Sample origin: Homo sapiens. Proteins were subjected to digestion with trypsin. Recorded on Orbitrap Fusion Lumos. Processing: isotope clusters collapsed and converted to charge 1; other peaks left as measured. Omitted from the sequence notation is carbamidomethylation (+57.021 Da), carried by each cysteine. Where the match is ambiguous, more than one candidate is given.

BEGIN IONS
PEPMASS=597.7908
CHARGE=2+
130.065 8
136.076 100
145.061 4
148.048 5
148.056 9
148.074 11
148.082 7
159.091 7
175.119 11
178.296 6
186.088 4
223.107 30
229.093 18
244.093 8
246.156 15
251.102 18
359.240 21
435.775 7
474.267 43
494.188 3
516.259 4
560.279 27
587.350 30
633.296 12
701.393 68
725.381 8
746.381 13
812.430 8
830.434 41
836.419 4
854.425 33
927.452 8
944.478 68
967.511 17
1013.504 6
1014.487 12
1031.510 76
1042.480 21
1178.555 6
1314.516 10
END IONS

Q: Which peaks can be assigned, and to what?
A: 136.08 (Imm-Y), 175.12 (y1), 223.11 (a2), 244.09 (int NE), 246.16 (y2), 251.10 (b2), 359.24 (y3), 474.27 (y4), 494.19 (b4), 516.26 (y9^2), 587.35 (y5), 701.39 (y6), 812.43 (y7-H2O), 830.43 (y7), 927.45 (y8-NH3), 944.48 (y8), 1013.50 (y9-H2O), 1014.49 (y9-NH3), 1031.51 (y9)

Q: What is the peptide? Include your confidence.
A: YSNENLDLAR
ID confidence: confident
Competing matches: none found

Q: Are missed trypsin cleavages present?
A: No missed sites.

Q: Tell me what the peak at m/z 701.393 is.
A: It is y6 at m/z 701.393: the last 6 residues (NLDLAR), charge 1+.

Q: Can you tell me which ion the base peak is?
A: The peak at m/z 136.076 comes from Imm-Y, that is, the immonium ion of tyrosine.

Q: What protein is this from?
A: Lon protease homolog, mitochondrial (LONP1, P36776), residues 473 to 482.